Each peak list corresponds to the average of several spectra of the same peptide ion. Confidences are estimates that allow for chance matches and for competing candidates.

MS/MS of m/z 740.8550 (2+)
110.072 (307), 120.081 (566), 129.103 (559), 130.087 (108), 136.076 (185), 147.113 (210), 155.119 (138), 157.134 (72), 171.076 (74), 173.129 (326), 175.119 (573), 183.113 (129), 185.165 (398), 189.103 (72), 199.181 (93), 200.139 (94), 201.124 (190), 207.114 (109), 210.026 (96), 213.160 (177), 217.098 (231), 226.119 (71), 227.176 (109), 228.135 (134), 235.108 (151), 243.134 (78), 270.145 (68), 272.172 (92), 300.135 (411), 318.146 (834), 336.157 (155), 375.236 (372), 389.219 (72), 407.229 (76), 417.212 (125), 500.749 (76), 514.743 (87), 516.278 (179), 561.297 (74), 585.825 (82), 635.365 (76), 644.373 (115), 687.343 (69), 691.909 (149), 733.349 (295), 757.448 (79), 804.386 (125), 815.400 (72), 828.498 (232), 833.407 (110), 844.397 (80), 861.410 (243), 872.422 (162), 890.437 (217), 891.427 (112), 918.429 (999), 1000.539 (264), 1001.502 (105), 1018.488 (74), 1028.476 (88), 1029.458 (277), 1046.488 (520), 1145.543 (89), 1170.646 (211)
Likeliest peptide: FSTVQGGAGS(+27.99)ADTVR
Est. probability: 99%
Alternatives: none found
PTMs: formylation on S10
Protein's organism: Escherichia coli
Stretches of unproven order: F1-S2, G9-S10, A11-D12, T13-V14
Matched peaks:
* 120.081 = imm. F
* 173.129 = internal TV-CO
* 175.119 = y1
* 183.113 = internal TV-H2O
* 200.139 = internal VQ-CO
* 201.124 = internal TV
* 207.114 = a2
* 217.098 = b2-H2O
* 228.135 = internal VQ
* 235.108 = b2
* 318.146 = b3-H2O
* 336.157 = b3
* 375.236 = y3
* 417.212 = b4-H2O
* 514.743 = y11-H2O 2+
* 561.297 = y5
* 733.349 = y7
* 804.386 = y8
* 861.410 = y9
* 918.429 = y10
* 1028.476 = y11-H2O
* 1029.458 = y11-NH3
* 1046.488 = y11

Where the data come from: The sample comes from Escherichia coli. Spectra were acquired by HCD fragmentation.